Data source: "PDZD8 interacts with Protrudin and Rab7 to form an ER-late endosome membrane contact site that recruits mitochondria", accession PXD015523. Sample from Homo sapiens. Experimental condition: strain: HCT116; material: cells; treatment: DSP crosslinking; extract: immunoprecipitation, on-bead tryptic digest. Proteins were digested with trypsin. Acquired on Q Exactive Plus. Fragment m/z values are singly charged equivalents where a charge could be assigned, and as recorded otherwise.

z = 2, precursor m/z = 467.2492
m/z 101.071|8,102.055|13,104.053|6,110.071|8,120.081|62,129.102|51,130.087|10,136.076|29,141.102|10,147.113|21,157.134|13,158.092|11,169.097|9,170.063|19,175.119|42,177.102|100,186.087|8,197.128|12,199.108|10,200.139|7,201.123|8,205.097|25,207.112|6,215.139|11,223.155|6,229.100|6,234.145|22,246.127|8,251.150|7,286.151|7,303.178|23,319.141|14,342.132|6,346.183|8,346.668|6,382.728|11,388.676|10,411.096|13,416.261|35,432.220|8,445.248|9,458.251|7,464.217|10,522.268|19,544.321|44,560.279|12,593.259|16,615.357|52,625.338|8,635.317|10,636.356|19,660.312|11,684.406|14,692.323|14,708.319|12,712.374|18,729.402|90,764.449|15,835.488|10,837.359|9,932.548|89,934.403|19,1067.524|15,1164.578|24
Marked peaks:
101.071 immonium Q
120.081 immonium F
158.092 y1-NH3
175.119 y1
177.102 a2
186.087 int. NA
205.097 b2
286.151 y2-NH3
303.178 y2
319.141 b3
416.261 y3
544.321 y4
615.357 y5
712.374 y6-NH3
729.402 y6
Candidates:
* GFNAQLQR - near certain, 99%
Modified residues: none
Formula: C40H64N14O12
Calculated monoisotopic mass: 932.4828 Da
Bond coverage: 6 of 7
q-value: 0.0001
From protein: Laminin subunit beta-3 (LAMB3, Q13751)